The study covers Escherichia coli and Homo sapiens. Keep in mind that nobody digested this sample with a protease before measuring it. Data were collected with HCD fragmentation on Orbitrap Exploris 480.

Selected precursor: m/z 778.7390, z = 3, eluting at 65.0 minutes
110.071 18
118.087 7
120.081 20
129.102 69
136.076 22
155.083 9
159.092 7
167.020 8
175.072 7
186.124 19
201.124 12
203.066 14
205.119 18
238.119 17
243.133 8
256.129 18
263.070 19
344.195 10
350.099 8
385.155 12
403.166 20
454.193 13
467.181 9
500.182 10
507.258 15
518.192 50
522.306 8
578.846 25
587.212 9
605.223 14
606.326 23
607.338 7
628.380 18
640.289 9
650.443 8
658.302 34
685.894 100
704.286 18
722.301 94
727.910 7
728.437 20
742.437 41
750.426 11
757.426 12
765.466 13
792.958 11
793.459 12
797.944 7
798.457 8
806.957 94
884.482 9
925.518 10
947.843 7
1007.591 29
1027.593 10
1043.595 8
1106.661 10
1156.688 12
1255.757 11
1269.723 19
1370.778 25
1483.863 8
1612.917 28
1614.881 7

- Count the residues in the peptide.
  The peptide has 22 residues.

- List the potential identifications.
  1. TGGKYVPRAILVDLEPGTM[Oxidation]DSV [99%]

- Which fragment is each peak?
  685.894: b13^2
722.301: y7
806.957: b15^2
518.192: internal PGTM[Oxidation]D
742.437: b14^2
658.302: y7-64
1612.917: b15
1370.778: b13
578.846: b11^2
606.326: b6
136.076: imm(Y)
403.166: internal PGTM[Oxidation]
186.124: internal GK
263.070: internal M[Oxidation]D
205.119: y2
628.380: b12^2
256.129: internal PGT
704.286: y7-18
238.119: internal PGT-18
507.258: b5
605.223: internal PGTM[Oxidation]DS
203.066: internal DS
1156.688: b11
1255.757: b12
925.518: b18-18^2
344.195: b4
467.181: y4
155.083: internal PG
1043.595: b10
522.306: b10^2
243.133: internal LE
350.099: internal M[Oxidation]DS
1483.863: b14
797.944: b15-18^2
175.072: internal DS-28
118.087: y1

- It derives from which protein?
  Tubulin beta chain (TUBB, P07437, Homo sapiens), residues 55 to 76.

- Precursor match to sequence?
  The mass error is +0.6 ppm, as the calculated m/z is 778.7385.

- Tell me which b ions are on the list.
  b4, b5, b6, b10, b11, b12, b13, b14 and b15.